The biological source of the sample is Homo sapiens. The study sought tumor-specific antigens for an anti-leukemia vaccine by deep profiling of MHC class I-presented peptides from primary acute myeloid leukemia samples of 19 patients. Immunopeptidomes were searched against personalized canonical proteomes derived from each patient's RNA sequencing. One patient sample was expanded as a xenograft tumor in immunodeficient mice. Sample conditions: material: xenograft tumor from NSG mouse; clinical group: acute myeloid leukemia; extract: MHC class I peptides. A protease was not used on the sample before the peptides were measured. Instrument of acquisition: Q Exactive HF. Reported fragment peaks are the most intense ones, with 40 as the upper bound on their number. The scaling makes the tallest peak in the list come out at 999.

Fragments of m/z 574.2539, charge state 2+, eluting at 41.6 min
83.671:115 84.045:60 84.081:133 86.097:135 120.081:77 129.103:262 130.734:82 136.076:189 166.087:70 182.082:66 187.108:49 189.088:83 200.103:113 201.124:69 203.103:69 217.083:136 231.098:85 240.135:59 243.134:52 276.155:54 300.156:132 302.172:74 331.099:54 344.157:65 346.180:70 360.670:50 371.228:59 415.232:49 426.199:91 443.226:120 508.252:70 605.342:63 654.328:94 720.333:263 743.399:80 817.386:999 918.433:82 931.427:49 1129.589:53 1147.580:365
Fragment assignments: 84.05 (immonium E-H2O) | 120.08 (immonium F) | 166.09 (y1) | 189.09 (a2) | 217.08 (b2) | 360.67 (y6^2+) | 508.25 (y4) | 720.33 (y6) | 817.39 (y7) | 931.43 (y8)
Likeliest peptide: SENPPDGERF
Estimated probability: 99%
PTMs: none; Calculated monoisotopic mass: 1146.4942 Da; Precursor mass error: -0.8 ppm; Matched intensity: 38%; Backbone bonds with an ion: 5 of 9; Organism: Homo sapiens; Neutral mass: 1146.493 Da